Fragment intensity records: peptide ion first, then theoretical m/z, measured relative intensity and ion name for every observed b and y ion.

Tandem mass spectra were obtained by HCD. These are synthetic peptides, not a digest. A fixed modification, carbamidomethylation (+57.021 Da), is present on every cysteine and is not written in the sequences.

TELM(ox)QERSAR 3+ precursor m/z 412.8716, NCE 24
175.119	2	y1+
231.098	21	b2+
373.699	6	y6++
447.217	18	y7++
503.759	100	y8++
568.280	27	y9++

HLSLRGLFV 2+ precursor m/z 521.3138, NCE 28
118.086	2	y1+
251.150	52	b2+
265.155	6	y2+
304.187	1	b5++
332.698	1	b6++
338.182	2	b3+
389.240	8	b7++
462.774	24	b8++
591.361	2	y5+
607.367	1	b5+
704.445	6	y6+
777.473	5	b7+
791.477	100	y7+
904.561	51	y8+
924.541	4	b8+

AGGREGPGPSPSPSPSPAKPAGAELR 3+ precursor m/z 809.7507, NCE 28
175.119	7	y1+
288.203	39	y2+
342.188	4	b4+
357.201	6	y7++
390.193	1	b9++
421.248	9	y8++
433.709	5	b10++
471.231	7	b5+
482.236	3	b11++
505.293	41	y10++
525.752	13	b12++
528.253	7	b6+
545.304	4	y5+
548.809	3	y11++
574.278	3	b13++
597.336	51	y12++
616.341	3	y6+
617.794	13	b14++
625.305	2	b7+
640.852	2	y13++
666.321	4	b15++
682.327	8	b8+
689.378	48	y14++
709.837	13	b16++
713.394	100	y7+
758.363	3	b17++
779.379	2	b9+
781.420	26	y16++
793.882	11	b18++
824.936	1	y17++
841.489	8	y8+
857.929	15	b19++
866.411	32	b10+
873.463	3	y18++
906.455	2	b20++
912.526	5	y9+
941.974	2	b21++
950.500	3	y20++
979.010	4	y21++
1009.579	26	y10+
1050.496	31	b12+
1070.525	15	b24++
1096.611	6	y11+
1193.664	21	y12+
1234.581	24	b14+
1280.696	5	y13+
1377.749	7	y14+
1418.666	14	b16+
1464.781	2	y15+
1561.833	1	y16+
1586.756	2	b18+